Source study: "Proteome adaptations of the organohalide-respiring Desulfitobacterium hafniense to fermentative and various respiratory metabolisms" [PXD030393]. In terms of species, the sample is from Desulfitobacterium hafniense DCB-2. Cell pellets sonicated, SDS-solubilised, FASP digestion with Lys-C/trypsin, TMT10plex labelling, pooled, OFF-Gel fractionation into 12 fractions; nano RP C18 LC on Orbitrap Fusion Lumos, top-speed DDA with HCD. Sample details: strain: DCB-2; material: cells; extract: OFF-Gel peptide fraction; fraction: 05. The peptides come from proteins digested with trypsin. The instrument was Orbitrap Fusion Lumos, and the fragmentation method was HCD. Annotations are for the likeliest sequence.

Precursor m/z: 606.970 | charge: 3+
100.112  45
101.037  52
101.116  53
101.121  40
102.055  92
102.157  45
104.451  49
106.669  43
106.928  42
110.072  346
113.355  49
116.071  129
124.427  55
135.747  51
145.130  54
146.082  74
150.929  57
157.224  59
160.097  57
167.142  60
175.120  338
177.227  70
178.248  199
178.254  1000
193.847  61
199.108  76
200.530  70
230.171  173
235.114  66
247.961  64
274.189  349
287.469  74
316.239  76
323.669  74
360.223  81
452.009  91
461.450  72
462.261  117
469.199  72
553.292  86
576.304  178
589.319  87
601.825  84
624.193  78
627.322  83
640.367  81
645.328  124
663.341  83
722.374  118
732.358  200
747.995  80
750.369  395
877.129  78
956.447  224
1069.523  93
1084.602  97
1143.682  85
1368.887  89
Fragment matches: {"y(1)": 175.120, "y(2)": 274.189, "y(5)": 627.322, "y(8)": 956.447, "y(9)": 1069.523, "b(2)": 462.261, "b(3)": 576.304, "b(4)": 663.341, "b(5)": 750.369, "b(4)-H2O": 645.328, "b(5)-H2O": 732.358, "a(5)": 722.374, "immonium E": 102.055, "immonium H": 110.072, "tag ion": 230.171}
Match: (tmt)-MTNSSIAEETHDVR
Certainty: 0.99
PTMs: a TMT 6/10/11-plex tag on the N-terminus; Formula: C71[13C]4H124N21[15N]O28S; Calculated monoisotopic mass: 1817.8781 Da; Backbone bonds with an ion: 8 of 13; Neutral mass: 1817.888 Da